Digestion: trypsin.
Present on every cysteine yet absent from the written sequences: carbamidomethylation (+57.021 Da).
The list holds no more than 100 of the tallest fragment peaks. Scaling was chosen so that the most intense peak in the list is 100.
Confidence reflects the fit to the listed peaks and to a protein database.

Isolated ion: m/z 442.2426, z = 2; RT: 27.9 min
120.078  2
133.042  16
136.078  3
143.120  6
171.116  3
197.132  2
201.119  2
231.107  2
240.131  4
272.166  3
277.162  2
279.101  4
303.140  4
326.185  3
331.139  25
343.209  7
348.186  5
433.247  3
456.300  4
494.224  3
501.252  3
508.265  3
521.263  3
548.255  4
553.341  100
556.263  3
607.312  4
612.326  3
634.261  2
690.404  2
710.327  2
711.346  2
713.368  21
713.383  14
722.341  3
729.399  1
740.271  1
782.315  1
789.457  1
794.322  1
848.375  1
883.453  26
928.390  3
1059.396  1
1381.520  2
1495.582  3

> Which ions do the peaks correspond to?
553.341 y5; 331.139 b3; 133.042 C(cam) immonium; 713.383 y6; 343.209 y3; 143.120 a2; 303.140 a3; 456.300 y4; 612.326 b6; 171.116 b2; 433.247 prec-H2O²⁺; 272.166 y2; 326.185 y3-NH3

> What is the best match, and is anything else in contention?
{"GLCPLAPR": 0.99}

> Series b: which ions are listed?
b2, b3 and b6.

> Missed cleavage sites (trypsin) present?
Count: 0.

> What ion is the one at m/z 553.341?
m/z 553.341 is due to y5, that is, the last 5 residues (PLAPR), charge 1+.

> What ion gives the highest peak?
m/z 553.341 is due to y5, that is, the last 5 residues (PLAPR), charge 1+.